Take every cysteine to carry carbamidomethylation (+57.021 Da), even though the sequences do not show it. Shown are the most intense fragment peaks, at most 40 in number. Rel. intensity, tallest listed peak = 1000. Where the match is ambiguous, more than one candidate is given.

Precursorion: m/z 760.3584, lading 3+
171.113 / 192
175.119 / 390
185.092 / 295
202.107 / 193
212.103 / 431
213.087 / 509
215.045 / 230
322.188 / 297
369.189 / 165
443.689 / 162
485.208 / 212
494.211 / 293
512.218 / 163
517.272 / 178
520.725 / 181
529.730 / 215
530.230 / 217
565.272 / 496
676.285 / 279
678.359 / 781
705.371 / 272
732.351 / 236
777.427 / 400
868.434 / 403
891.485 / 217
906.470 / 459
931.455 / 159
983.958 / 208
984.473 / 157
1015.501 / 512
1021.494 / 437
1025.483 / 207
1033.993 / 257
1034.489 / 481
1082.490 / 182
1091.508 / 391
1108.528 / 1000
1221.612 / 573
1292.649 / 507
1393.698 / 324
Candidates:
  PNTSFSN[Deamidated]HTALSDEVLNEFR (confidence 55%)
  PN[Deamidated]TSFSNHTALSDEVLNEFR (confidence 25%)
Observed mass: 2278.053 Da
Matched peaks for the leading candidate:
171.113 / 192 unassigned
175.119 / 390 y1
185.092 / 295 unassigned
202.107 / 193 unassigned
212.103 / 431 b2
213.087 / 509 unassigned
215.045 / 230 unassigned
322.188 / 297 y2
369.189 / 165 unassigned
443.689 / 162 b8++
485.208 / 212 b9-H2O++
494.211 / 293 b9++
512.218 / 163 unassigned
517.272 / 178 unassigned
520.725 / 181 b10-H2O++
529.730 / 215 b10++
530.230 / 217 b5-NH3
565.272 / 496 y4
676.285 / 279 unassigned
678.359 / 781 y5
705.371 / 272 unassigned
732.351 / 236 unassigned
777.427 / 400 y6
868.434 / 403 unassigned
891.485 / 217 unassigned
906.470 / 459 y7
931.455 / 159 unassigned
983.958 / 208 y17++
984.473 / 157 unassigned
1015.501 / 512 unassigned
1021.494 / 437 y8
1025.483 / 207 y18-H2O++
1033.993 / 257 unassigned
1034.489 / 481 y18++
1082.490 / 182 unassigned
1091.508 / 391 y19++
1108.528 / 1000 y9
1221.612 / 573 y10
1292.649 / 507 y11
1393.698 / 324 y12

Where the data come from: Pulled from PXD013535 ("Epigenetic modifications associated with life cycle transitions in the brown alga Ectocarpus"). Taxonomy: Ectocarpus siliculosus. Sample details: strain: Ec32; material: histones from isolated nuclei; extract: acid-extracted histones, SDS-PAGE gel band, protease digest. Digestion protease: trypsin. MS2 spectra: HCD, acquired on Q Exactive HF-X.